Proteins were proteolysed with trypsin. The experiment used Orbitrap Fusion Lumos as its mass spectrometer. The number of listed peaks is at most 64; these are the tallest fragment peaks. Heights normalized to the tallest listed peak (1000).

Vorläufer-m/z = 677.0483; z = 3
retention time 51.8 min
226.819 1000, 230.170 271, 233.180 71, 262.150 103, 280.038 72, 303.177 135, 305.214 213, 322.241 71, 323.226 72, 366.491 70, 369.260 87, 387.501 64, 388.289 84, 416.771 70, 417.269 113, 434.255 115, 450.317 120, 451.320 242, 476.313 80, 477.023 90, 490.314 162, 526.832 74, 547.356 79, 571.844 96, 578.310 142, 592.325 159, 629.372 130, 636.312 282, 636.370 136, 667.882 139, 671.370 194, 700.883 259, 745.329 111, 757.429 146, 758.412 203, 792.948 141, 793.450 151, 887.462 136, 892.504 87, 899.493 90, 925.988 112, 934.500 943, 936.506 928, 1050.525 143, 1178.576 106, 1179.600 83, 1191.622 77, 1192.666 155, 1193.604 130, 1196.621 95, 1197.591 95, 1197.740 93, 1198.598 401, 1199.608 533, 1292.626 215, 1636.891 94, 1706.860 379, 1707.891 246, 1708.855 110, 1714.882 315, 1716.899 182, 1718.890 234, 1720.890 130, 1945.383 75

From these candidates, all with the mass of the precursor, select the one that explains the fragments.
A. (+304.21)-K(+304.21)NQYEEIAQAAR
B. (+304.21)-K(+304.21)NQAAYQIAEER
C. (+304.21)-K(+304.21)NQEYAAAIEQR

A, namely (+304.21)-K(+304.21)NQYEEIAQAAR.

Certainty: 99%
Ions assigned: 629.372 -> y_6; 758.412 -> y_7; 887.462 -> y_8; 1050.525 -> y_9; 1178.576 -> y_10; 1292.626 -> y_11; 369.260 -> b_1++; 490.314 -> b_3++; 571.844 -> b_4++; 636.370 -> b_5++; 700.883 -> b_6++; 757.429 -> b_7++; 792.948 -> b_8++; 892.504 -> b_10++; 671.370 -> p-NH3+++; 305.214 -> tag ion; 793.450 -> b_8++ M+1